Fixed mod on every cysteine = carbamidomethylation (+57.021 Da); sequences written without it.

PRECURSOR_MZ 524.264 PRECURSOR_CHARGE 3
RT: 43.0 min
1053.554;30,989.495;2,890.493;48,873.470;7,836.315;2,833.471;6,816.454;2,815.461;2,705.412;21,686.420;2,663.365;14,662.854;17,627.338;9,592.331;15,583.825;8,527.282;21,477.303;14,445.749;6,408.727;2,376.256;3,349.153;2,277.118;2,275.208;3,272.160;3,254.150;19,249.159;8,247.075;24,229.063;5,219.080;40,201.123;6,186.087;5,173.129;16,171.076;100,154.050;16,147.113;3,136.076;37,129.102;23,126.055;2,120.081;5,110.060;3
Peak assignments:
| m/z | ion |
|---|---|
| 890.49 | y8 |
| 219.08 | a2 |
| 136.08 | Imm-Y |
| 1053.55 | y9 |
| 247.08 | b2 |
| 129.10 | y1-H2O |
| 705.41 | y6 |
| 527.28 | y9(2+) |
| 254.15 | internal ASL-H2O |
| 662.85 | y12(2+) |
| 173.13 | internal SL-CO |
| 592.33 | y5 |
| 477.30 | y4 |
| 627.34 | y11(2+) |
| 583.83 | y10(2+) |
| 873.47 | y8-NH3 |
| 833.47 | y7 |
| 201.12 | internal SL |
| 445.75 | y8(2+) |
| 186.09 | internal GQ |
| 229.06 | b2-H2O |
| 147.11 | y1 |
| 275.21 | y2 |
| 272.16 | internal ASL |
| 376.26 | y3 |
| 815.46 | y7-H2O |
| 349.15 | internal YGQ |
| 408.73 | y7-NH3(2+) |
| 816.45 | y7-NH3 |
Peptide: N(+0.98)MASLYGQLDTTKK
Confidence: 0.99
Other candidates: none
Modified residues: deamidation on N1; Share of listed intensity explained: 72%; Bonds covered: 12 of 13; From protein: Netrin-G1 (NTNG1, Q9Y2I2); Position in protein: 239-252; Neutral mass: 1569.770 Da; Order taken from the database: N1-M2

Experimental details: The biological source of the sample is Homo sapiens. Proteins were cut into peptides with trypsin. The spectra were recorded with HCD fragmentation.